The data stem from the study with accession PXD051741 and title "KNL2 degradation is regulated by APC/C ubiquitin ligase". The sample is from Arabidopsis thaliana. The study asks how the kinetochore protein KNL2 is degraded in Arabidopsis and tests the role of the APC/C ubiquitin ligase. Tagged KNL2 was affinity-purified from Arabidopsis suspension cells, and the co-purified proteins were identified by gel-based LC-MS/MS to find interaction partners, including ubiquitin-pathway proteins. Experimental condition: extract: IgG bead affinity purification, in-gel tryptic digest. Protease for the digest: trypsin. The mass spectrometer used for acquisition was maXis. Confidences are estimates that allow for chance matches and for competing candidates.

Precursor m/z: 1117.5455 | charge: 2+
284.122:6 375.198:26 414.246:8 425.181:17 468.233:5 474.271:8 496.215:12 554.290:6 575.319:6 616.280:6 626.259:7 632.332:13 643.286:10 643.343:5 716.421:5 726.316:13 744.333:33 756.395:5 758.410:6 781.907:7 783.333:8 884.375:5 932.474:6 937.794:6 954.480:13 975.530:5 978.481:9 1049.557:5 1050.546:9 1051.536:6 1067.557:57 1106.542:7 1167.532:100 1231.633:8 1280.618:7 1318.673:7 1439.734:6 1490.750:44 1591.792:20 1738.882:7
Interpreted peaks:
375.198,y3
425.181,b3
474.271,y4
496.215,b4
575.319,y5
626.259,b5-NH3
632.332,y6
643.286,b5
726.316,b6-H2O
744.333,b6
783.333,y7
884.375,y8
954.480,b8
1049.557,b9-H2O
1050.546,b9-NH3
1051.536,y19-H2O^2
1067.557,b9
1167.532,y11
1280.618,y12
1490.750,y14
1591.792,y15
1738.882,y16
Call: NYFAFTPLLPSVTC[+47.9847]GTVEAR 90%
Modifications: trioxidation on C14 | Error: +1.8 ppm | Matched intensity: 79% | Backbone bonds with an ion: 12 of 19 | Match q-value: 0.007 | Observed mass: 2233.076 Da | Residues whose order the peaks leave open: N1-F3, P7-L8, P10-V12, E18-R20